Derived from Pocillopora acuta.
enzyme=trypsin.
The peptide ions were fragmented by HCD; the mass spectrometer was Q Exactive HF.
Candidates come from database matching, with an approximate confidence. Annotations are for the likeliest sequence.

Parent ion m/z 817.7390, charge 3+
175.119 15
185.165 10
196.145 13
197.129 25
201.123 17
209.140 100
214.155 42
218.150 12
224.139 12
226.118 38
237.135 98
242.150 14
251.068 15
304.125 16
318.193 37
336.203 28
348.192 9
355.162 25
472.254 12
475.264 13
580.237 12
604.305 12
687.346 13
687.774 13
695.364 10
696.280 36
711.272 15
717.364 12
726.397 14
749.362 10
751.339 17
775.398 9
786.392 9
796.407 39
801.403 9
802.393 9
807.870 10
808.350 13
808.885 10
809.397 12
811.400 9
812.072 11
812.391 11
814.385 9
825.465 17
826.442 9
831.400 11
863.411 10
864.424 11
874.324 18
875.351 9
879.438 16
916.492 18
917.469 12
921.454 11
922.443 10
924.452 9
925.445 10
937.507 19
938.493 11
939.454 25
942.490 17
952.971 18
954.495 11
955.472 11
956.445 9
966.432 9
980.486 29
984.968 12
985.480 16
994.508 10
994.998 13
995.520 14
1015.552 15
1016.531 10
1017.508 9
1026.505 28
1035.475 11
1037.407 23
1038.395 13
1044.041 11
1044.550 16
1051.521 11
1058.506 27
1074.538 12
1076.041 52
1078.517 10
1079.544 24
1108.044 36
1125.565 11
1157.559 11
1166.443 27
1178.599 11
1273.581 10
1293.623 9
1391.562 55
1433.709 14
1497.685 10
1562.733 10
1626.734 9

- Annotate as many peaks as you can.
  {"y_1": 175.119, "y_5": 475.264, "y_6": 604.305, "y_7": 751.339, "y_8": 879.438, "y_9": 980.486, "y_10": 1079.544, "y_11": 1178.599, "y_12": 1293.623, "y_14": 1497.685, "y_14++": 749.362, "y_15": 1626.734, "y_16++": 863.411, "y_18++": 956.445, "y_19++": 984.968, "y_20++": 1058.506, "y_21++": 1108.044, "y_22++": 1157.559, "b_2": 237.135, "b_3": 336.203, "b_7": 726.397, "b_8": 825.465, "b_9": 954.495, "b_12": 1273.581, "b_17++": 924.452, "y_7-CH4SO": 687.346, "y_10-CH4SO": 1015.552, "y_14-CH4SO": 1433.709, "y_19-CH4SO++": 952.971, "y_20-CH4SO++": 1026.505, "y_21-CH4SO++": 1076.041, "b_3-H2O": 318.193, "a_2": 209.140, "precursor-CH4SO+++": 796.407, "precursor-NH3+++": 812.072}

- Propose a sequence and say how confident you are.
  1) HVVFGSVVEGM(ox)DVVTKM(ox)EGVGSR | 0.99

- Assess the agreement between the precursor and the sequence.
  +0.7 ppm, based on a calculated m/z of 817.7384.

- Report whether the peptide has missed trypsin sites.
  1 skipped, after K16.

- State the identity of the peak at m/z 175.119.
  That's y_1 at m/z 175.119, in other words the last residue (R), charge 1+.

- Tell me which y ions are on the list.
  y1, y5, y6, y7, y8, y9, y10, y11, y12, y14, y15, y16, y18, y19, y20, y21 and y22.